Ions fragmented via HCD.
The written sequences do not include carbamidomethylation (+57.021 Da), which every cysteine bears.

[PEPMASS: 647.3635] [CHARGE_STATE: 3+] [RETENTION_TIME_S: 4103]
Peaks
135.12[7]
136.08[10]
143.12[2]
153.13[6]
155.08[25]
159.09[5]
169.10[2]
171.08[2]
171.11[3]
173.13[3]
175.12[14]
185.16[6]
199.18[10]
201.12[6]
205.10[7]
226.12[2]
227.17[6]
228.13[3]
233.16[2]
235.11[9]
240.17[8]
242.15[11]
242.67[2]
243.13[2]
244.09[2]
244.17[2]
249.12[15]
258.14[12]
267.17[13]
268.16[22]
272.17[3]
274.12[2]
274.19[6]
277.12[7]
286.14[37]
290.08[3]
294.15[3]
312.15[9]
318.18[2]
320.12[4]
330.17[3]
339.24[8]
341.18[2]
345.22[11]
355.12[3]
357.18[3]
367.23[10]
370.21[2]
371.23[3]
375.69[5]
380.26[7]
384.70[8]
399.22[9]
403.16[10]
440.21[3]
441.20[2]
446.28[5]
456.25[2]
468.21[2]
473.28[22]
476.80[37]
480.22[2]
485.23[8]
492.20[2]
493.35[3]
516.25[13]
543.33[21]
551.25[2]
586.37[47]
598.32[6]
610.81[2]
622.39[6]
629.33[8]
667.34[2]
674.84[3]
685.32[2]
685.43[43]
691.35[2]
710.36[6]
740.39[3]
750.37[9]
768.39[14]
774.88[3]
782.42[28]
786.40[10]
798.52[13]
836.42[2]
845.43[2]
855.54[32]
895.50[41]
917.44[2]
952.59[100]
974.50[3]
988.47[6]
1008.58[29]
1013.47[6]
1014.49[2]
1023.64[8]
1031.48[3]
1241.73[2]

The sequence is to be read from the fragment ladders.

The precursor at m/z 647.3635, charge 3+, has a neutral mass of 1939.069 Da.

Take water plus a proton (19.018) as the start and read the y series from the C-terminus:
y1 175.12: +156.10 = R
y2 274.19: +99.07 = V
y3 345.22: +71.03 = A
y4 473.28: +128.06 = Q
y5 586.37: +113.09 = L/I
y6 685.43: +99.06 = V
y7 798.52: +113.09 = L/I
y8 855.54: +57.02 = G
y9 952.59: +97.05 = P
y10 1023.64: +71.05 = A
From the last y ion up to MH+: 916.44 = a stretch that the mass alone does not identify

The b series is read from the N-terminus and starts from a proton (1.007):
b2 242.15: +241.14 = a gap that could be L/I + Q
b3 370.21: +128.06 = Q
b4 485.23: +115.02 = D
b5 598.32: +113.09 = L/I
b7 786.40: +188.08 = a gap that could be G + M, or S + T
b8 917.44: +131.04 = M
b9 988.47: +71.03 = A

What the steps support is [241.14 Da]QDL[188.08 Da]MAPGLVLQAVR; they leave the rest open. L stands for leucine or isoleucine, which have the same mass.

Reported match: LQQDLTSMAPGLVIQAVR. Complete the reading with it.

LQ weighs 241.143, for the gap of 241.14.
TS weighs 188.080, for the gap of 188.08.
Total: 1939.056 Da calculated, 1939.069 Da from the precursor.

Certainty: 99%
Fragment annotation: 175.12 is y1, 274.19 is y2, 345.22 is y3, 473.28 is y4, 586.37 is y5, 685.43 is y6, 798.52 is y7, 855.54 is y8, 952.59 is y9, 476.80 is y9²⁺, 1023.64 is y10, 242.15 is b2, 370.21 is b3, 485.23 is b4, 598.32 is b5, 786.40 is b7, 917.44 is b8, 988.47 is b9, 456.25 is y4-NH3, 468.21 is b4-NH3, 768.39 is b7-H2O, 143.12 is internal GL-CO, 155.08 is internal PG, 169.10 is internal AP, 171.11 is internal GL, 226.12 is internal APG, 244.09 is internal QD, 268.16 is internal PGL, 312.15 is internal DLT-H2O, 320.12 is internal TSM, 330.17 is internal DLT, 357.18 is internal QDL, 367.23 is internal PGLV